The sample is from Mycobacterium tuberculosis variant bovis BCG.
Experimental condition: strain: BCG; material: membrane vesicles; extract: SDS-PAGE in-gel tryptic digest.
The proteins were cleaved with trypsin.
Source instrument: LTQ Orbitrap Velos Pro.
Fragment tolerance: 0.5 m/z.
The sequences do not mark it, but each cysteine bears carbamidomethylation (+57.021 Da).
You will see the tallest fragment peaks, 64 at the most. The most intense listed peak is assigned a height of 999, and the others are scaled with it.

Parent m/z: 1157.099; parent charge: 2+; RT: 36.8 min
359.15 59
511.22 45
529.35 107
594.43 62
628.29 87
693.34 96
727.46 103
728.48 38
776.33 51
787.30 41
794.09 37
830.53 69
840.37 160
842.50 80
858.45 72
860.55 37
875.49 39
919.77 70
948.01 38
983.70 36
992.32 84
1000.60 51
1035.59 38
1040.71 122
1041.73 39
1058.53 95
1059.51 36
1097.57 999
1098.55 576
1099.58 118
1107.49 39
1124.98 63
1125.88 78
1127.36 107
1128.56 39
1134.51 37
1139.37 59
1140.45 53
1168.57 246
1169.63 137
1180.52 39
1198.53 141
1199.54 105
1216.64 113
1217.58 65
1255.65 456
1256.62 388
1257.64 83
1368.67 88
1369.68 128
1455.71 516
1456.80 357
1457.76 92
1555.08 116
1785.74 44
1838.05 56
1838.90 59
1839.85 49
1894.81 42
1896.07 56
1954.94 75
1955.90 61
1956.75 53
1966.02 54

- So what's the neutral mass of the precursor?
  2312.183 Da, found by subtracting 1.00728 from the m/z and multiplying the difference by 2.

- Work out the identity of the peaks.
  {"y3 +SPR": 359.15, "y5 +GL": 529.35, "y6 +V": 628.29, "y7 +V": 727.46, "y8 +D": 842.50, "y10 +GT": 1000.60, "y11 +P": 1097.57, "y12 +A": 1168.57, "y13 +S": 1255.65, "y14 +I": 1368.67, "y15 +S": 1455.71, "y16 +V": 1555.08, "y18 +PW": 1838.05, "y18²⁺": 919.77, "y19 +G": 1894.81, "y19²⁺": 948.01, "y20 +A": 1966.02, "b8": 858.45, "b10 +SI": 1058.53, "b12 +SA": 1216.64, "b20": 1954.94, "y5-H2O": 511.22, "b8-H2O": 840.37, "b11-H2O": 1127.36, "b12-H2O": 1198.53, "a8": 830.53, "b10+i": 1059.51, "y11+i": 1098.55, "y12+i": 1169.63, "b12-H2O+i": 1199.54, "b12+i": 1217.58, "y13+i": 1256.62, "y15+i": 1456.80, "y18+i": 1838.90, "b20+i": 1955.90}

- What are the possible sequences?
  M(ox)SIAGPWVSISAPGTDVVGLSPR (99%)

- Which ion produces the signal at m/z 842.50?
  m/z 842.50 corresponds to y8, i.e. the last 8 residues (DVVGLSPR), charge 1+.

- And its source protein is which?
  Mycosin-5 (mycP5, O53945), residues 422 to 444.